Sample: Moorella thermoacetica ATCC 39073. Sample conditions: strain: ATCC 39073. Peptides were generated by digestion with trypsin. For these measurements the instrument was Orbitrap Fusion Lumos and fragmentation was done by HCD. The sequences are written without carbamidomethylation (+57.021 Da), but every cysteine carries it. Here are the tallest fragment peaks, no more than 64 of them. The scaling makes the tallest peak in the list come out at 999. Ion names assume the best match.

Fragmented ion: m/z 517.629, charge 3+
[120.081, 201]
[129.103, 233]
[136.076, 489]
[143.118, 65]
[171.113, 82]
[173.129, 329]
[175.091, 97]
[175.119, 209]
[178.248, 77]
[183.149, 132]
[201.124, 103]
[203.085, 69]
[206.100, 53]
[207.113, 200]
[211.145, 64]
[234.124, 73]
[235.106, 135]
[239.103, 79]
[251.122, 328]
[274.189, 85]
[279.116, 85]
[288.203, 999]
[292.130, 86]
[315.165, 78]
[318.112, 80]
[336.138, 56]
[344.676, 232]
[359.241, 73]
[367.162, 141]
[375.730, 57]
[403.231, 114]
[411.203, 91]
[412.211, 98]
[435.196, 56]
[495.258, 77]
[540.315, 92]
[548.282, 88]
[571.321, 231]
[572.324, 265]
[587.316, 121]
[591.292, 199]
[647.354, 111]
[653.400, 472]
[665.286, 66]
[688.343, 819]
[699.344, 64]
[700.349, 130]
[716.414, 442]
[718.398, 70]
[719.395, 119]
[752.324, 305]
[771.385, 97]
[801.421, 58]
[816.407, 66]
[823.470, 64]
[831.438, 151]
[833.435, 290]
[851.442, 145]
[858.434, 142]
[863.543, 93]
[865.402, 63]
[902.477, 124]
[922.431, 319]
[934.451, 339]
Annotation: 688.343 -> y6; 653.400 -> b7; 344.676 -> y6²⁺; 175.119 -> y1; 591.292 -> y5; 403.231 -> y3; 863.543 -> b9; 540.315 -> b6; 274.189 -> y2; 318.112 -> int. GME; 315.165 -> int. GSIG; 801.421 -> y7; 375.730 -> b8²⁺
Candidate: KPGSIGIPLPGMEVR
Probability: 99%
Elemental formula: C69H119N19O19S | Intensity explained: 24% | Cleavages seen: 8 of 14